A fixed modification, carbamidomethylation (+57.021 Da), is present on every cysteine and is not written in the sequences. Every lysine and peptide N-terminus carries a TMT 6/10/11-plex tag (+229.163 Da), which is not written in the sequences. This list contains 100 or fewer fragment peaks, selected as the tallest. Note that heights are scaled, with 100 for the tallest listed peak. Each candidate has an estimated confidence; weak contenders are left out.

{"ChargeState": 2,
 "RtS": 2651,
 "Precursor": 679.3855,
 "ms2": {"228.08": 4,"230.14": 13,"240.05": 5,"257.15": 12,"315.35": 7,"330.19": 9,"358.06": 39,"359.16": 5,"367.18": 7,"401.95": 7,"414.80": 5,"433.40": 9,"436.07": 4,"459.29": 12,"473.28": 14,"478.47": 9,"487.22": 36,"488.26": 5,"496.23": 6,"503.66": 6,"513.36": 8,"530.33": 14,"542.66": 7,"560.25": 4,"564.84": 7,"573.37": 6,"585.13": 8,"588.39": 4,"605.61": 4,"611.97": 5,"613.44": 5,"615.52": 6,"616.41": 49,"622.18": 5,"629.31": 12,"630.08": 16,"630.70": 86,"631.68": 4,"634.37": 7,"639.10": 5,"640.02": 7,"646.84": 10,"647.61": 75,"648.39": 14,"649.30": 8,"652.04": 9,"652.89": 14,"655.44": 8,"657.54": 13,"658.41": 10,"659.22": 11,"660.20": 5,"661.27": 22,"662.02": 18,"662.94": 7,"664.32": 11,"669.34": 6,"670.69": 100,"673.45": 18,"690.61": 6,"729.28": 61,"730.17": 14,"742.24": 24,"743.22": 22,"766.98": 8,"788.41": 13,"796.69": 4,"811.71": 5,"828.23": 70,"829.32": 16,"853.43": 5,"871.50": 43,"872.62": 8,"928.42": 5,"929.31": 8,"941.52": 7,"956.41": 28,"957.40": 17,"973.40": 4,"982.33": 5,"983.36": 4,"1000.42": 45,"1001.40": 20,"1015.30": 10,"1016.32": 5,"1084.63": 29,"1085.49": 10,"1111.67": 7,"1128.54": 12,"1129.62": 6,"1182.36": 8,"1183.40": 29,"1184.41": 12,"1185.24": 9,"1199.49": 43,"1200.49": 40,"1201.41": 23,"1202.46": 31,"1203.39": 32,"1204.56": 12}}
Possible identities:
1. QEELVQQVR, probability 99%
Error: +0.0 ppm; Matched intensity: 45%; Bonds covered: 8 of 8
Labelled peaks: 401.95 -> y3; 530.33 -> y4; 629.31 -> y5; 742.24 -> y6; 871.50 -> y7; 1000.42 -> y8; 358.06 -> b1; 487.22 -> b2; 616.41 -> b3; 729.28 -> b4; 828.23 -> b5; 956.41 -> b6; 1084.63 -> b7; 1183.40 -> b8; 853.43 -> y7-H2O; 982.33 -> y8-H2O; 330.19 -> a1; 459.29 -> a2; 928.42 -> a6; 670.69 -> precursor-H2O^2; 359.16 -> b1 iso1; 488.26 -> b2 iso1; 730.17 -> b4 iso1; 829.32 -> b5 iso1; 872.62 -> y7 iso1; 957.40 -> b6 iso1; 1001.40 -> y8 iso1; 1085.49 -> b7 iso1; 1184.41 -> b8 iso1

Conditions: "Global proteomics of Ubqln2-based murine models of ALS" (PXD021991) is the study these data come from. Organisms in this study: Homo sapiens and Mus musculus. The proteins had been digested by trypsin. Fragmentation by CID. Fragments were measured at unit resolution, so match them within 0.5 m/z.